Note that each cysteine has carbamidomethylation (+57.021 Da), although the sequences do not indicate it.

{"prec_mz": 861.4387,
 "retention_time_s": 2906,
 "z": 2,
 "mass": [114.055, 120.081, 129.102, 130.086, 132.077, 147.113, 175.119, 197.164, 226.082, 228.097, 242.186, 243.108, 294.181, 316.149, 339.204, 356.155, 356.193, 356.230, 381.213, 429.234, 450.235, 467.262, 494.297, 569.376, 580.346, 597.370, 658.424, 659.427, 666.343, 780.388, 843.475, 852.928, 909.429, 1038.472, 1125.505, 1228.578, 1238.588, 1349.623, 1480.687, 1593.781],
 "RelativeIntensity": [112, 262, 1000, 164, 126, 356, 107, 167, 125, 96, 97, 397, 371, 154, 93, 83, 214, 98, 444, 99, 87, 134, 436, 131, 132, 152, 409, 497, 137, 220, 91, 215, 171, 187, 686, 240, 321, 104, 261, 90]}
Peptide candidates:
- KINQLSEENGDLSFK, probability 99%
PTMs: none
Elemental formula: C74H120N20O27
Matched intensity: 78%
Backbone bonds with an ion: 13 of 14
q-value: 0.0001
Source protein: Nuclear mitotic apparatus protein 1 (NUMA1, Q14980)
Residues: 312-326
Protein's organism: Homo sapiens
Neutral mass: 1720.863 Da
Order not fixed by the main ion series: G10-D11
Assignments: imm(F) = 120.08 | y1-H2O = 129.10 | y1-NH3 = 130.09 | y1 = 147.11 | b2 = 242.19 | int NQ = 243.11 | y2 = 294.18 | int DLS = 316.15 | b3-NH3 = 339.20 | int INQ = 356.19 | b3 = 356.23 | y3 = 381.21 | b4-NH3 = 467.26 | y4 = 494.30 | a5 = 569.38 | b5-NH3 = 580.35 | b5 = 597.37 | y6 = 666.34 | y7 = 780.39 | precursor-NH3++ = 852.93 | y8 = 909.43 | y9 = 1038.47 | y10 = 1125.51 | b11 = 1228.58 | y11 = 1238.59 | y12-NH3 = 1349.62 | y13 = 1480.69 | y14 = 1593.78

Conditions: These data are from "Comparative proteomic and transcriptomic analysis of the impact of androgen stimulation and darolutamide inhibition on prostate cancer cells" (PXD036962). The sample is from Homo sapiens. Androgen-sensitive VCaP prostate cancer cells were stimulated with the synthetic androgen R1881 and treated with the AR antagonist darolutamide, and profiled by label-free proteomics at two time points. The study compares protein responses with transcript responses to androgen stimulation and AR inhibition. The peptides come from proteins digested with trypsin. The instrument was Q Exactive Plus, and the fragmentation method was HCD.